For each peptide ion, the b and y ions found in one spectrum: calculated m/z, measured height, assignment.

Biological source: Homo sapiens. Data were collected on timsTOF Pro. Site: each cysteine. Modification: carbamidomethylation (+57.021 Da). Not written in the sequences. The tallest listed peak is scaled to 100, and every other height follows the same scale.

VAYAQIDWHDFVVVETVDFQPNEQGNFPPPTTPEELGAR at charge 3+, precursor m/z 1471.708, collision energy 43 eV
• 1182.071,100 = b20++
• 584.304,92 = y11++
• 1230.597,69 = b21++
• 1163.559,59 = y21++
• 1025.995,56 = y19++
• 855.926,50 = y16++
• 1411.722,50 = y13
• 1264.653,39 = y12
• 771.400,34 = y7
• 1575.236,18 = b27++

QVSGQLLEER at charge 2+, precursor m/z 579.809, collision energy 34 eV
• 931.484,100 = y8
• 844.452,85 = y7
• 304.162,75 = y2
• 372.188,73 = b4
• 433.204,61 = y3
• 546.288,53 = y4
• 1030.553,43 = y9
• 787.431,38 = y6
• 659.372,27 = y5

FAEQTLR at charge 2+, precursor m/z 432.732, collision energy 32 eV
• 389.251,100 = y3
• 717.389,84 = y6
• 517.309,55 = y4
• 288.203,46 = y2
• 577.262,43 = b5
• 646.352,32 = y5

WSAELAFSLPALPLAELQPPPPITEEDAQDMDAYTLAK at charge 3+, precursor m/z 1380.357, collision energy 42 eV
• 1378.670,100 = y25++
• 587.282,89 = b5
• 432.282,80 = y4
• 1101.517,71 = y20++
• 805.388,66 = b7
• 1165.547,65 = y21++
• 1027.476,64 = y9
• 1102.557,63 = b10
• 1005.504,60 = b9
• 658.320,59 = b6
• 1427.197,54 = y26++
• 1286.678,38 = b12
• 474.198,27 = b4
• 1624.326,22 = y30++

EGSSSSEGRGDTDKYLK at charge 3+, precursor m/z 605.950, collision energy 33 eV
• 576.804,100 = y10++
• 728.357,98 = y13++
• 684.841,97 = y12++
• 771.873,87 = y14++
• 423.260,62 = y3
• 835.369,59 = b16++
• 274.103,54 = b3

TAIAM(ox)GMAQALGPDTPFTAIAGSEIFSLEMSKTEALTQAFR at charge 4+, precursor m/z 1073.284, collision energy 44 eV
• 286.176,100 = b3
• 1250.641,89 = y23++
• 504.249,74 = b5
• 986.514,73 = y17++
• 1094.551,69 = y19++
• 1423.226,64 = y26++
• 1344.629,58 = b14
• 891.406,58 = b9
• 1123.062,56 = y20++
• 1579.789,47 = y29++
• 1075.527,33 = b11
• 763.348,30 = b8
• 1132.549,27 = b12
• 962.443,23 = b10

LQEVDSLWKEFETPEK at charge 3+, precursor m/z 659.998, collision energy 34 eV
• 373.208,100 = y3
• 932.952,84 = y15++
• 371.193,80 = b3
• 754.867,57 = y12++
• 603.298,43 = y5
• 750.367,43 = y6
• 804.401,43 = y13++
• 868.923,39 = y14++
• 474.256,23 = y4
• 879.409,18 = y7
• 242.150,13 = b2

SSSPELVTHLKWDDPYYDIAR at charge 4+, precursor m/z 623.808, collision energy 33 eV
• 637.330,100 = y5
• 846.412,98 = y13++
• 800.394,96 = y6
• 897.446,96 = y7
• 801.399,89 = b8
• 474.267,78 = y4
• 359.240,69 = y3
• 1127.500,20 = y9

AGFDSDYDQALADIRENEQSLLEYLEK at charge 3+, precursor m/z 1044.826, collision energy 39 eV
• 1032.036,100 = y17++
• 999.369,98 = b9
• 593.220,76 = b6
• 391.161,72 = b4
• 871.310,65 = b8
• 1067.555,56 = y18++
• 276.155,56 = y2
• 1131.584,52 = y19++
• 1482.638,52 = b14
• 1429.162,51 = b25++
• 975.494,49 = y16++
• 1189.098,48 = y20++
• 1069.967,47 = b19++
• 478.193,46 = b5
• 1429.172,46 = y24++
• 389.239,45 = y3
• 939.976,44 = y15++
• 1005.937,43 = b18++
• 1070.406,42 = b10
• 882.462,41 = y14++
• 552.303,41 = y4
• 1270.629,39 = y21++
• 1183.490,36 = b11
• 756.284,35 = b7
• 825.920,34 = y13++
• 1371.659,32 = y23++
• 941.416,31 = b17++
• 907.513,26 = y7
• 683.348,24 = y11++
• 819.873,23 = b15++
• 994.546,23 = y8
• 794.429,22 = y6
• 1113.483,22 = b20++
• 1369.554,21 = b13
• 1254.527,14 = b12
• 1226.567,6 = b22++

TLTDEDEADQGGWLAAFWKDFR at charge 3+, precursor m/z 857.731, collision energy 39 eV
• 520.769,100 = y8++
• 848.915,81 = y14++
• 884.434,69 = y15++
• 1070.990,59 = y18++
• 485.251,53 = y7++
• 1128.503,52 = y19++
• 969.494,47 = y7
• 1179.027,39 = y20++
• 1040.531,38 = y8
• 898.457,31 = y6
• 316.187,8 = b3

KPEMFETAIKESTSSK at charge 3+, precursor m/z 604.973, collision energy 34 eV
• 842.909,100 = y15++
• 934.434,85 = b8
• 664.341,76 = y12++
• 638.299,73 = y6
• 321.177,69 = y3
• 950.515,68 = y9
• 509.257,64 = y5
• 729.861,64 = y13++
• 355.198,59 = b3
• 633.307,55 = b5
• 766.394,49 = y7

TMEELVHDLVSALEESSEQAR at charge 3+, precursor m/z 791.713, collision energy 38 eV
• 677.321,100 = y6
• 590.289,98 = y5
• 935.406,85 = y8
• 246.156,62 = y2
• 806.364,57 = y7
• 374.215,51 = y3
• 627.805,51 = b11++
• 604.265,48 = b5
• 663.324,48 = b12++
• 584.289,45 = b10++
• 1206.560,43 = y11
• 955.419,41 = b8
• 534.755,40 = b9++
• 1048.491,32 = y9
• 1119.528,31 = y10
• 1254.604,28 = b11
• 503.257,25 = y4
• 1071.021,24 = y19++
• 840.392,24 = b7
• 1068.503,12 = b9
• 1167.571,5 = b10

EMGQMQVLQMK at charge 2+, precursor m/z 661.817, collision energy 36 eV
• 446.170,100 = b4
• 318.112,95 = b3
• 406.212,86 = y3
• 519.296,80 = y4
• 618.364,66 = y5
• 877.463,58 = y7
• 804.338,46 = b7
• 746.423,45 = y6
• 1062.543,44 = y9
• 1193.584,22 = y10

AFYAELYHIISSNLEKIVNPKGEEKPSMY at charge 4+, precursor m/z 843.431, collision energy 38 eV
• 995.462,100 = b8
• 931.490,87 = y16++
• 1152.107,73 = b20++
• 382.176,70 = b3
• 746.379,66 = y13++
• 874.948,65 = y15++
• 583.282,63 = y10++
• 1103.581,62 = b19++
• 858.403,55 = b7
• 876.436,54 = b15++
• 1132.086,52 = y20++
• 689.837,48 = y12++
• 453.213,48 = b4
• 883.387,38 = y7
• 1221.630,29 = b10
• 582.256,24 = b5